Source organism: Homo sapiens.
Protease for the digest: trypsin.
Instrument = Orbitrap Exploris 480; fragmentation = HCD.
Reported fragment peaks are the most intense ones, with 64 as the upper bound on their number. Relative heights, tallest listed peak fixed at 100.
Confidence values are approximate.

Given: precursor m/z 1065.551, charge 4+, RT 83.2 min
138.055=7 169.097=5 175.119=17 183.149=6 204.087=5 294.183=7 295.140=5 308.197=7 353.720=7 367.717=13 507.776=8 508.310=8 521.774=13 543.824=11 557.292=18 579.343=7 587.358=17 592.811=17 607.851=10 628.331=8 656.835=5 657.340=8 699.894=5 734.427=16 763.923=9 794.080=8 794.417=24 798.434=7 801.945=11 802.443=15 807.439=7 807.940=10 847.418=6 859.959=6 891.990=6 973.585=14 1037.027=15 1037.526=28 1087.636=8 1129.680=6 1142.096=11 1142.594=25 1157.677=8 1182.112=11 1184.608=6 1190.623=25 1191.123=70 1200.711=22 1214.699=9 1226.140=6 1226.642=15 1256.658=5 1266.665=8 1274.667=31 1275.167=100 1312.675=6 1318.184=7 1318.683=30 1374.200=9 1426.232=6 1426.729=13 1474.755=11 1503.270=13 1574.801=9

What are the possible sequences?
{"[TMTpro]-RGS[Phospho]FPLAAAGPSQSPAPPLPEEDRMDLNPSFLGIALR": "99%"}

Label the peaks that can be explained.
internal PA at 169.097 | y1+ at 175.119 | b3-H3PO4++ at 294.183 | internal PPL at 308.197 | b4-H3PO4++ at 367.717 | b7-H3PO4++ at 508.310 | b6++ at 521.774 | b8-H3PO4++ at 543.824 | b7++ at 557.292 | b9-H3PO4++ at 579.343 | b3-H3PO4+ at 587.358 | b8++ at 592.811 | b10-H3PO4++ at 607.851 | b9++ at 628.331 | b10++ at 656.835 | a3+ at 657.340 | b12-H3PO4++ at 699.894 | b4-H3PO4+ at 734.427 | b13-H3PO4++ at 763.923 | y21+++ at 794.080 | y14++ at 801.945 | y14++ 13C at 802.443 | b14-H3PO4++ at 807.439 | b14-H3PO4++ 13C at 807.940 | b14-H2O++ at 847.418 | y9+ at 973.585 | y18++ at 1037.027 | b18++ at 1037.526 | y10+ at 1087.636 | y20++ at 1142.096 | b20++ at 1142.594 | b9-H3PO4+ at 1157.677 | y21-NH3++ at 1182.112 | b8+ at 1184.608 | y21++ at 1190.623 | y11+ at 1200.711 | b10-H3PO4+ at 1214.699 | y22++ at 1226.140 | y22++ 13C at 1226.642 | y23++ at 1274.667 | b10+ at 1312.675 | y24++ at 1318.184